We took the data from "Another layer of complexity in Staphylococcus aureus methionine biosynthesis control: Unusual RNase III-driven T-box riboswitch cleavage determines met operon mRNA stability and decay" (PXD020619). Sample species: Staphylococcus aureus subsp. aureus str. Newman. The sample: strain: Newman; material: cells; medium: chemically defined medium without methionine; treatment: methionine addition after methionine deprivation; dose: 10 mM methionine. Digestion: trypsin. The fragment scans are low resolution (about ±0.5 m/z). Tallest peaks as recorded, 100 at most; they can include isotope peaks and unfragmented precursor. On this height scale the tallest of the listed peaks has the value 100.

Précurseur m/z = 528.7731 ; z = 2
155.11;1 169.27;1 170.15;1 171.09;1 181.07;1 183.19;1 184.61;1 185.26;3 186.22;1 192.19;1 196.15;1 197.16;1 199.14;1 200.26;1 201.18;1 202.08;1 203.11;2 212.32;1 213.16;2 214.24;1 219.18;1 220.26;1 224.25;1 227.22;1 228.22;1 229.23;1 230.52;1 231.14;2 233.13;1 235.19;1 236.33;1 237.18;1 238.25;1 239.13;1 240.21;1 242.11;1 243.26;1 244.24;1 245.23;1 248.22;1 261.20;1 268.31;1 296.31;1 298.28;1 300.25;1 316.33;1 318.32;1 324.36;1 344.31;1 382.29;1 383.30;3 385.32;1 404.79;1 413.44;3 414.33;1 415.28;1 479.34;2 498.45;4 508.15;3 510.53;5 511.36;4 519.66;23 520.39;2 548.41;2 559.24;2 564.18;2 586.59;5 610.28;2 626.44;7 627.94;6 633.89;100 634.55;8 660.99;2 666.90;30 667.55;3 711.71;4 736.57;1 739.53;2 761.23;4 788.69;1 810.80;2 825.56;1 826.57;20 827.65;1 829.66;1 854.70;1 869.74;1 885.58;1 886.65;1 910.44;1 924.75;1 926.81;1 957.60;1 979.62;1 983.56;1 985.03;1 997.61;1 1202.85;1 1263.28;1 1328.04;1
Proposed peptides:
1) VMSLQDPTR(+10)	very high
Mods: a heavy SILAC label on R9
Precursor mass error: +0.7 ppm
Intensity explained: 25%
Bond coverage: 6 of 8
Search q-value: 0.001
Protein's organism: Staphylococcus aureus
Measured neutral mass: 1055.532 Da
Residues whose order the peaks leave open: V1-M2, P7-T8
Peak assignments: 185.26 y1, 383.30 y3, 498.45 y4, 626.44 y5, 739.53 y6, 826.57 y7, 231.14 b2, 213.16 b2-H2O, 413.44 b4-H2O, 203.11 a2, 519.66 parent-H2O²⁺, 827.65 y7+i